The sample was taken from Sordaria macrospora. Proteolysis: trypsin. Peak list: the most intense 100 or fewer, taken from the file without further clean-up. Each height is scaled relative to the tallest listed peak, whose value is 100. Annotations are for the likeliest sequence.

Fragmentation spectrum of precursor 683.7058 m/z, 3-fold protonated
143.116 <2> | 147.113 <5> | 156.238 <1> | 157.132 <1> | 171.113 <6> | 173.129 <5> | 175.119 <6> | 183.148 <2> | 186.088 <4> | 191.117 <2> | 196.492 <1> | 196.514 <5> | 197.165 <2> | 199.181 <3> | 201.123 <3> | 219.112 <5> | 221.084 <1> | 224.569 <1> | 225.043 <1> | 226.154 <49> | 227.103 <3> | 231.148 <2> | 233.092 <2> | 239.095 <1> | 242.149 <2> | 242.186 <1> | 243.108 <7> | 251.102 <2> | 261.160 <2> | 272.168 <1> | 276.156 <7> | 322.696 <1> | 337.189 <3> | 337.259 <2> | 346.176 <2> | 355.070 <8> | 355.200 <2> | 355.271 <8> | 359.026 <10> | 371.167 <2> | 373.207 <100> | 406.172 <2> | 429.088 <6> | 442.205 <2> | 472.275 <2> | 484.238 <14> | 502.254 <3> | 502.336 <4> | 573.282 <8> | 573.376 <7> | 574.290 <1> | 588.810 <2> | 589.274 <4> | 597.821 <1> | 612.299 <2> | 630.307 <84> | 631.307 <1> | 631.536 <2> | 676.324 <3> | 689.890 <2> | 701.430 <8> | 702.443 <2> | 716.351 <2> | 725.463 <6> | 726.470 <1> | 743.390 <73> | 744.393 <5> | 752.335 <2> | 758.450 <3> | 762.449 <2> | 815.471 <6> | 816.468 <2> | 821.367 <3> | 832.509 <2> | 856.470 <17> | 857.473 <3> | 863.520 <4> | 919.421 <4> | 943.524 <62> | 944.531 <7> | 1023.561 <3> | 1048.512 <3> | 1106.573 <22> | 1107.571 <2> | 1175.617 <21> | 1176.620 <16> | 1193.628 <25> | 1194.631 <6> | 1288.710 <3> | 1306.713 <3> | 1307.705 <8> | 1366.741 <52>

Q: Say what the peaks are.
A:
mz,ion
276.156,y2 +KE
373.207,y3 +P
502.254,y4 +E
573.282,y5 +A
630.307,y6 +G
743.390,y7 +L
856.470,y8 +I
1106.573,y10 +YS
242.186,b2 +KI
355.271,b3 +I
502.336,b4 +F
573.376,b5 +A
701.430,b7 +GA
758.450,b8 +G
815.471,b9 +G
943.524,b10 +Q
472.275,b10 2+
1193.628,b12 +YS
1306.713,b13 +I
355.200,y3-H2O
484.238,y4-H2O
612.299,y6-H2O
337.259,b3-H2O
1175.617,b12-H2O
588.810,b12-NH3 2+
1288.710,b13-H2O
143.116,LG-CO internal
171.113,LG internal
173.129,SI-CO internal
186.088,GQ internal
191.117,FA-CO internal
201.123,SI internal
219.112,FA internal
226.154,PK internal
227.103,EP internal
233.092,YS-H2O internal
242.149,LGA internal
243.108,GGQ internal
251.102,YS internal
261.160,IF internal
406.172,GGQY internal
574.290,y5 isotope
631.307,y6 isotope
744.393,y7 isotope
816.468,b9 isotope
857.473,y8 isotope
944.531,b10 isotope
1107.571,y10 isotope
1176.620,b12-H2O isotope
1194.631,b12 isotope

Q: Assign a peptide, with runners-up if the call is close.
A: {"KIIFAGAGGQYSILGAEPKE": 0.99}